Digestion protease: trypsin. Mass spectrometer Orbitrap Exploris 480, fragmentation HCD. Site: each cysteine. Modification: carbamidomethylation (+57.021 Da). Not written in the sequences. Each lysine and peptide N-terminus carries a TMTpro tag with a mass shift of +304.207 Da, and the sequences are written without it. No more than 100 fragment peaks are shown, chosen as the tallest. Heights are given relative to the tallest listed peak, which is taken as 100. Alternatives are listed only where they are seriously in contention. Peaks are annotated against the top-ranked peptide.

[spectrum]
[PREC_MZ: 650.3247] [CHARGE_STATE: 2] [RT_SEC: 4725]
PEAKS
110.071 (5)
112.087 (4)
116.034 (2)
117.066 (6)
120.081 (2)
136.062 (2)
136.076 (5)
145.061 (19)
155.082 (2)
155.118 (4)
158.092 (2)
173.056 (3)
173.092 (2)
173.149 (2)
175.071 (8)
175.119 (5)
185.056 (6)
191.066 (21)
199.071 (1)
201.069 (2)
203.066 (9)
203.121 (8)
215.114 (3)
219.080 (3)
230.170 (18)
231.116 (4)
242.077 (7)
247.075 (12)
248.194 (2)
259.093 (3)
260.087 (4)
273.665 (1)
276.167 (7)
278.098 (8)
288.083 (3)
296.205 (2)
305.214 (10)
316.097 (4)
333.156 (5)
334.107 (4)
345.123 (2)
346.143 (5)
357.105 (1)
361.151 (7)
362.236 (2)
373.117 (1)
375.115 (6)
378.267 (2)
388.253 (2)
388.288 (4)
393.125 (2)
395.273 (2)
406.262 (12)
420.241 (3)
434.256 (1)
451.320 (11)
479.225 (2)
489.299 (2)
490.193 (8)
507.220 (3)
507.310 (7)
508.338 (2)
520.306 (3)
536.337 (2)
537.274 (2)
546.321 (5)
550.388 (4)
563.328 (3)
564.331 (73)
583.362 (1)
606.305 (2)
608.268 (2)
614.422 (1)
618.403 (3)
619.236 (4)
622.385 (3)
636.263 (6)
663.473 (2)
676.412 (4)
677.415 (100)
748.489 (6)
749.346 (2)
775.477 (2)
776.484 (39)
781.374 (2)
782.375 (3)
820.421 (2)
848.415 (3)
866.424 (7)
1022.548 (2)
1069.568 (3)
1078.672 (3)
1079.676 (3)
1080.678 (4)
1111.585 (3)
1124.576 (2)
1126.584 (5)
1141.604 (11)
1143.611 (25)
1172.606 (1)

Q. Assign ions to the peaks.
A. [(191.066, "y2"), (278.098, "y3"), (393.125, "y4"), (406.262, "b1"), (507.310, "b2"), (564.331, "b3"), (677.415, "b4"), (776.484, "b5"), (1022.548, "b7"), (116.034, "y1-H2O"), (173.056, "y2-H2O"), (260.087, "y3-H2O"), (375.115, "y4-H2O"), (489.299, "b2-H2O"), (546.321, "b3-H2O"), (378.267, "a1"), (536.337, "a3"), (748.489, "a5"), (117.066, "internal SG-CO"), (145.061, "internal SG"), (175.071, "internal DS-CO"), (185.056, "internal DS-H2O"), (203.066, "internal DS"), (203.121, "internal VM-CO"), (219.080, "internal MD-CO"), (231.116, "internal VM"), (247.075, "internal MD"), (316.097, "internal MDS-H2O"), (334.107, "internal MDS"), (346.143, "internal VMD"), (305.214, "whole tag")]

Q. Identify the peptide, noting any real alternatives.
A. TTGIVMDSGD
Estimated probability: 99%

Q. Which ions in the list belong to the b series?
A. b1, b2, b3, b4, b5 and b7.

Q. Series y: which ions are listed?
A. y2, y3 and y4.

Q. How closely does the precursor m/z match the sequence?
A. By calculation the m/z is 650.3247, which means an error of 0.0 ppm.